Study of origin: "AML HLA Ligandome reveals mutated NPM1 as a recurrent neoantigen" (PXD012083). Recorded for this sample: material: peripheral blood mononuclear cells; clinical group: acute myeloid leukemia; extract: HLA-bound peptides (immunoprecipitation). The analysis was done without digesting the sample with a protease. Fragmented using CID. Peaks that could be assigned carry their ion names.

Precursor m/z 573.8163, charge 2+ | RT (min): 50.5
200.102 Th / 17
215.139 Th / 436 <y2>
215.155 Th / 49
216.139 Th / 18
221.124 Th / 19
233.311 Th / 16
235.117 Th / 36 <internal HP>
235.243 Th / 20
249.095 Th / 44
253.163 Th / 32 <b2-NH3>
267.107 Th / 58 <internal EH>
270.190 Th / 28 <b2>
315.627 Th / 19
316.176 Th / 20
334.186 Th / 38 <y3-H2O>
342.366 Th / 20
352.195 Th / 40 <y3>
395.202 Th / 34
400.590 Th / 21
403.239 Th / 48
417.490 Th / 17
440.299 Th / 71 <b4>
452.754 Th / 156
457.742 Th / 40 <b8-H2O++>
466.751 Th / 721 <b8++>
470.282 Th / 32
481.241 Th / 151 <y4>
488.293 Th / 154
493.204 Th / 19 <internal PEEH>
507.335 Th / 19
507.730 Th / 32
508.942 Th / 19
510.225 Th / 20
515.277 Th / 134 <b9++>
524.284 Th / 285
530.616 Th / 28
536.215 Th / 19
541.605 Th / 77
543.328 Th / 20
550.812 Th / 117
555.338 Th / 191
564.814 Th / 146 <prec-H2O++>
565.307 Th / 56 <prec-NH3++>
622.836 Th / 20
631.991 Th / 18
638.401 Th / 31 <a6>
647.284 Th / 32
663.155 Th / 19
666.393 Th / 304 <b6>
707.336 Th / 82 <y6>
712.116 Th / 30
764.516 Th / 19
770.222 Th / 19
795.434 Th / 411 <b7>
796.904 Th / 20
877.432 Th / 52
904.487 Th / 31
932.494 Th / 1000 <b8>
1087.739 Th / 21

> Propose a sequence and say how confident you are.
LRVAPEEHPV
Posterior probability: 99%